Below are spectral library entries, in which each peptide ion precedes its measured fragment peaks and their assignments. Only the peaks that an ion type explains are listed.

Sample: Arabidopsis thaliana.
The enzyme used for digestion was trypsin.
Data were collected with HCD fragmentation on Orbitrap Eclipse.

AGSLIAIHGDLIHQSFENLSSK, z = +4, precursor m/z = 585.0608
1176.566   30.1% = y10, 1039.504   38.5% = y9, 1022.470   15.7% = y9-NH3, 948.483   40.6% = y17²⁺, 913.461   59.2% = y16²⁺ M+1, 912.959   34.8% = y16²⁺
911.445   68.4% = y8, 856.922   100.0% = y15²⁺ M+1, 856.424   83.3% = y15²⁺, 847.423   15.9% = y15-H2O²⁺, 824.418   34.1% = y7, 788.395   93.8% = y14²⁺ M+1
787.894   49.3% = y14²⁺, 756.067   15.4% = y21³⁺, 737.058   17.0% = y20³⁺, 677.354   14.9% = y6, 670.354   76.9% = y18³⁺, 632.657   44.3% = y17³⁺
588.783   44.5% = y10²⁺, 571.282   61.1% = y15³⁺, 548.299   25.8% = y5, 511.247   13.6% = y9-H2O²⁺, 423.198   19.7% = int(IHGD), 385.245   21.6% = int(SLIA)
322.186   17.3% = int(AIH), 321.176   46.8% = y3, 314.206   20.9% = int(SLI), 311.172   19.1% = b4-H2O, 298.212   16.6% = int(LIA), 258.143   19.3% = int(GSL)
251.150   14.6% = int(IH), 240.134   31.6% = int(GSL-H2O), 234.144   45.3% = y2, 216.097   29.3% = b3, 201.123   20.3% = int(SL), 198.087   15.4% = b3-H2O
185.128   23.9% = int(IA), 173.128   45.0% = int(SL-CO), 157.132   27.8% = int(IA-CO), 147.112   24.9% = y1, 130.085   12.5% = y1-NH3, 129.102   22.3% = y1-H2O
129.065   41.3% = b2, 120.080   21.9% = immonium F, 110.071   87.5% = immonium H
Probability: 0.99

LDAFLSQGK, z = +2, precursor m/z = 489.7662
865.439   31.5% = y8, 750.413   42.8% = y7, 679.379   25.9% = y6, 532.309   42.6% = y5, 429.211   8.3% = b4-H2O, 419.225   51.6% = y4
401.218   13.2% = y4-H2O, 334.140   12.5% = int(DAF), 332.194   14.5% = y3, 315.167   7.9% = y3-NH3, 314.182   7.7% = y3-H2O, 300.157   20.6% = b3
229.118   59.2% = b2, 219.112   5.2% = int(AF), 204.134   13.4% = y2, 201.123   38.2% = a2, 191.117   13.7% = int(AF-CO), 147.112   13.0% = y1
130.086   9.5% = y1-NH3, 129.102   49.4% = y1-H2O, 120.080   51.6% = immonium F, 101.070   5.4% = immonium Q, 86.096   100.0% = immonium L/I, 84.080   40.2% = immonium K-NH3
Probability: 0.99

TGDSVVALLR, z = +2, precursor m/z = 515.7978
929.538   15.4% = y9, 872.516   26.0% = y8, 757.490   34.3% = y7, 670.459   22.5% = y6, 571.392   100.0% = y5, 506.791   6.7% = precursor-H2O²⁺
472.324   41.7% = y4, 442.193   12.0% = b5-H2O, 401.286   13.2% = y3, 361.135   9.9% = b4, 343.124   17.7% = b4-H2O, 288.202   11.3% = y2
274.103   20.7% = b3, 271.176   4.5% = y2-NH3, 203.065   4.5% = int(DS), 175.118   15.0% = y1, 159.076   27.9% = b2, 131.081   17.1% = a2
86.096   16.3% = immonium L/I
Probability: 0.99

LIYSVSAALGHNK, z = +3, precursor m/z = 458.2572
983.524   20.9% = y10, 896.493   16.3% = y9, 797.426   66.8% = y8, 710.395   25.8% = y7, 639.354   22.1% = y6, 568.319   23.5% = y5
455.235   29.6% = y4, 448.749   8.6% = y9²⁺, 399.214   12.8% = y8²⁺, 398.212   12.2% = y3, 308.171   8.9% = int(LGH), 261.155   15.1% = y2
227.175   21.7% = b2, 199.180   100.0% = a2, 147.112   7.7% = y1, 136.075   54.7% = immonium Y, 129.102   61.1% = y1-H2O, 110.071   27.2% = immonium H
Probability: 0.99